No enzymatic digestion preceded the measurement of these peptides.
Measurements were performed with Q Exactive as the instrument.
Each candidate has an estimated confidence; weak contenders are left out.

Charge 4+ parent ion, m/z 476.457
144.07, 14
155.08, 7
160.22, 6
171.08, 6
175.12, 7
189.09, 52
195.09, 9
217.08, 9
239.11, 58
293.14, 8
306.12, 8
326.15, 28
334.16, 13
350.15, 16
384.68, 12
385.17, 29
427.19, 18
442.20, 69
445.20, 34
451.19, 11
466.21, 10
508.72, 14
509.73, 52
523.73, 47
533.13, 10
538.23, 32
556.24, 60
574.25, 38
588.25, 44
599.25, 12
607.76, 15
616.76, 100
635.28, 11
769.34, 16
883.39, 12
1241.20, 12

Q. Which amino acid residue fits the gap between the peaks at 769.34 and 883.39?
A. The two peaks differ by 114.05; this matches asparagine (N), residue mass 114.04.

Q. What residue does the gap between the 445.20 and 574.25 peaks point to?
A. That is a gap of 129.05, so it matches glutamate (E) (residue mass 129.04).

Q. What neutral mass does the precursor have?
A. It is 1901.799 Da, since (m/z − 1.00728) × 4 gives that value.

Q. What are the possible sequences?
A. DTVC[Carbamidomethyl]RHNYEGPETHTS, near certain

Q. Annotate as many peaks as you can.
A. 155.08 int(GP), 189.09 a2, 217.08 b2, 239.11 int(TH), 326.15 y3-H2O, 385.17 b6 2+, 427.19 y4-H2O, 442.20 b7 2+, 445.20 y4, 523.73 b8 2+, 556.24 y5-H2O, 574.25 y5, 588.25 b9 2+, 607.76 b10-H2O 2+, 616.76 b10 2+, 769.34 b6, 883.39 b7

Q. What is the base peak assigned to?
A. The peak at m/z 616.76 is b10 2+: the first 10 residues (DTVCRHNYEG), charge 2+.